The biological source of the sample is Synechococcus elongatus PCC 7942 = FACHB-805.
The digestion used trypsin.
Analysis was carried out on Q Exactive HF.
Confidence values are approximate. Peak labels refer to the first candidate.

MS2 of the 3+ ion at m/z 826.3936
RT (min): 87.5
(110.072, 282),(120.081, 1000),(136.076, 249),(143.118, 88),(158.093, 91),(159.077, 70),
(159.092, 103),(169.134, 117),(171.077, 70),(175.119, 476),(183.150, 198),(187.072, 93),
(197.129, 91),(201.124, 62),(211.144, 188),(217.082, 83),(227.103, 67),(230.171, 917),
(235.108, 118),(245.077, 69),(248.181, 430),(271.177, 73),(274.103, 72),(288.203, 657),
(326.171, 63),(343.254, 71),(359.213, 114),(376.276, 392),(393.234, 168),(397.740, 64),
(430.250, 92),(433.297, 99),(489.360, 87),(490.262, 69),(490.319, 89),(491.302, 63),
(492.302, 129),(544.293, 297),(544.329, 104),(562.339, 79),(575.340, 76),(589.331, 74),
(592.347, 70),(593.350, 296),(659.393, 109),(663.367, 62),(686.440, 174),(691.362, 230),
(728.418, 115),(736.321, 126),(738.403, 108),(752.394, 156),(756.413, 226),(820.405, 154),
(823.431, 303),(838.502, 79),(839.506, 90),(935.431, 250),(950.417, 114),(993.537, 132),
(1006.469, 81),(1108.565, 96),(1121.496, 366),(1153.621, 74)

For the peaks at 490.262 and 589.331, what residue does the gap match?
The gap is 99.069, which matches valine (V), residue mass 99.068.

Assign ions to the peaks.
175.119 → y1+
288.203 → y2+
490.262 → y4+
589.331 → y5+
752.394 → y6+
823.431 → y7+
993.537 → y9+
1108.565 → y10+
359.213 → b1+
430.250 → b2+
544.293 → b3+
691.362 → b4+
820.405 → b5+
935.431 → b6+
1006.469 → b7+
1121.496 → b8+
158.093 → y1-NH3+
271.177 → y2-NH3+
663.367 → a4+
159.077 → int DA-CO
187.072 → int DA
217.082 → int TD
235.108 → int AY
245.077 → int ED
274.103 → int TDG
120.081 → imm F
136.076 → imm Y
230.171 → whole tag

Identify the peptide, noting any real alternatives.
1) [TMT6plex]-EANFEDADFTDGIAYVSDLR - 0.99